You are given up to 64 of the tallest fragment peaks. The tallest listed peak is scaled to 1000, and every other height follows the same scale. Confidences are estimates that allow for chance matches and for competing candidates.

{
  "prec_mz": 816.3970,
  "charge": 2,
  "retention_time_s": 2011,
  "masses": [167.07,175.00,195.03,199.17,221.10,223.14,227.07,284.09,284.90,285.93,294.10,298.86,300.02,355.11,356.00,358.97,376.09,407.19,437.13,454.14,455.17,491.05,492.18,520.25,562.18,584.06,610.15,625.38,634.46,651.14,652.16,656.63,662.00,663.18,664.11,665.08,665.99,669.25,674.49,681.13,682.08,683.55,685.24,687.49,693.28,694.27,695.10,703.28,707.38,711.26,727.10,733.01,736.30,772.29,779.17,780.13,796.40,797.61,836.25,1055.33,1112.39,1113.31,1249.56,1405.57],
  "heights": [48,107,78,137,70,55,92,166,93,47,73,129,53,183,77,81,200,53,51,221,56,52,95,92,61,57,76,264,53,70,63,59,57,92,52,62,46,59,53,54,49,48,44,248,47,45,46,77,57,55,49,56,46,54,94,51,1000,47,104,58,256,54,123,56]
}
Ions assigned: 175.00 -> y1 +R, 376.09 -> y3 +NS, 491.05 -> y4 +D, 562.18 -> y5 +A, 796.40 -> y7 +PH, 1055.33 -> y10 +SGD, 1112.39 -> y11 +G, 1249.56 -> y12 +H, 625.38 -> y12++, 1405.57 -> y14 +GV, 227.07 -> b2 +LI, 284.09 -> b3 +G, 520.25 -> b5 +VH, 836.25 -> b9, 681.13 -> y6-H2O, 779.17 -> y7-NH3, 199.17 -> a2, 355.11 -> a4, 492.18 -> a5, 693.28 -> a8, 780.13 -> y7-NH3 M+1, 1113.31 -> y11 M+1
Match: LIGVHGSGDPHADNSR [0.99]
Modified residues: none
Chemical formula: C67H106N24O24
Monoisotopic mass: 1630.7812 Da
Share of listed intensity explained: 54%
Cleavages seen: 10 of 15
Termini: one end was not made by the enzyme
Order taken from the database: S7-D9, P10-H11, N14-S15

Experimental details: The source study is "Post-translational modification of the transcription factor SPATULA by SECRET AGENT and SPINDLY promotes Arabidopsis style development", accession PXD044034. Taxon: Arabidopsis thaliana. Sample details: material: inflorescence. Proteins were proteolysed with trypsin. MS instrument: Orbitrap Fusion | fragmentation: HCD. The fragment scans are low resolution (about ±0.5 m/z).